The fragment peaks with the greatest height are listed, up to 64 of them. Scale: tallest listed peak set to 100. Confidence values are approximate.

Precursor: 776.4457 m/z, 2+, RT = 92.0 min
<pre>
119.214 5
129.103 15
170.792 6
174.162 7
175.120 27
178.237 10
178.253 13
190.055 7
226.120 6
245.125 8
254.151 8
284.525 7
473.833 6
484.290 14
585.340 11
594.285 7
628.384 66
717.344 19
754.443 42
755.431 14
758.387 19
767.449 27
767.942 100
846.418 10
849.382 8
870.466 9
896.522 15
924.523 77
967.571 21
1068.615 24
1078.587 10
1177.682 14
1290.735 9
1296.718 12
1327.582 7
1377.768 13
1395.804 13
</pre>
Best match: RVVETPLEPGVISR
Probability correct: 99%
Modified residues: none; Precursor error: -0.8 ppm; Share of listed intensity explained: 68%; Cleavages seen: 9 of 13; From protein: Zasp-like motif domain-containing protein (pqn-22, H2KZA3); Taxon: Caenorhabditis elegans; Measured neutral mass: 1550.877 Da; Stretches of unproven order: V3-E4, P6-E8, P9-G10
Assignments:
<pre>
119.214 5 ?
129.103 15 ?
170.792 6 ?
174.162 7 ?
175.120 27 y1
178.237 10 ?
178.253 13 ?
190.055 7 ?
226.120 6 ?
245.125 8 y2-NH3
254.151 8 internal-PGV
284.525 7 ?
473.833 6 ?
484.290 14 b4
585.340 11 b5
594.285 7 ?
628.384 66 y6
717.344 19 ?
754.443 42 ?
755.431 14 ?
758.387 19 ?
767.449 27 precursor-H2O^2
767.942 100 precursor-NH3^2
846.418 10 ?
849.382 8 ?
870.466 9 ?
896.522 15 a8
924.523 77 b8
967.571 21 y9
1068.615 24 y10
1078.587 10 b10
1177.682 14 b11
1290.735 9 b12
1296.718 12 y12
1327.582 7 ?
1377.768 13 b13
1395.804 13 y13
</pre>

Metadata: Sample: Caenorhabditis elegans. The sample: material: whole body; genotype: wild type; treatment: Pseudomonas lurida MYb11; time: 12 h post L4 (young adult); medium: peptone-free medium plates. Digestion enzyme: trypsin. The mass spectrometer used was Orbitrap Fusion Lumos, with HCD as the fragmentation method.